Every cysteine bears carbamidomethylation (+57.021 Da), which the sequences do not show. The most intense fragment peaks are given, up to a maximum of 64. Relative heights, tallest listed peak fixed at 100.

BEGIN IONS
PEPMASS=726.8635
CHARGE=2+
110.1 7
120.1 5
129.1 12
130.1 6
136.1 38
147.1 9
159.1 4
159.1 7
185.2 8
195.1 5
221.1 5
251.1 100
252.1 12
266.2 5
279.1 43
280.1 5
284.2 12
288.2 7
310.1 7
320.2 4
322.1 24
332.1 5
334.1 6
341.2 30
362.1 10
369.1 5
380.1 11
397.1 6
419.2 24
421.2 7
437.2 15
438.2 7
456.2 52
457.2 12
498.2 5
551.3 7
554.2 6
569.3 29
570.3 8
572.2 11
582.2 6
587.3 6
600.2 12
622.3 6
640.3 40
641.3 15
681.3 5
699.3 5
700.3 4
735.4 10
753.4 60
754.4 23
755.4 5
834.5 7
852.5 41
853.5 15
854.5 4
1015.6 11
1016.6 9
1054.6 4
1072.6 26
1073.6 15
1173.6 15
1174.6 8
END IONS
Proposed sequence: (+42.01)-GAVWGSVIYPSM(+15.99)K
Reliability: firm
Modifications: acetylation on the N-terminus and oxidation on M12; Molecular formula: C67H101N15O19S; Precursor mass error: +0.4 ppm; Matched intensity: 29%; Bonds covered: 6 of 12; Protein match: Protein monoglycylase TTLL8 (TTLL8, A6PVC2); Residues: 488-500; Taxon: Homo sapiens; Precursor neutral mass: 1451.712 Da; Residues the ladder does not order: G1-W4, G5-S6, Y9-P10, S11-M12
Ion assignments:
147.1	y1
641.3	y5
754.4	y6
853.5	y7
456.2	b4
600.2	b6
699.3	b7
1072.6	b10
129.1	y1-H2O
582.2	b6-H2O
681.3	b7-H2O
1054.6	b10-H2O
136.1	Y immonium
159.1	W immonium
457.2	b4 isotope
755.4	y6 isotope
854.5	y7 isotope
1073.6	b10 isotope

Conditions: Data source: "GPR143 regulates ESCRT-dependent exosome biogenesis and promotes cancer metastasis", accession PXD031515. The analysed material came from Homo sapiens. The instrument was Q Exactive. The fragment scans are low resolution (about ±0.5 m/z).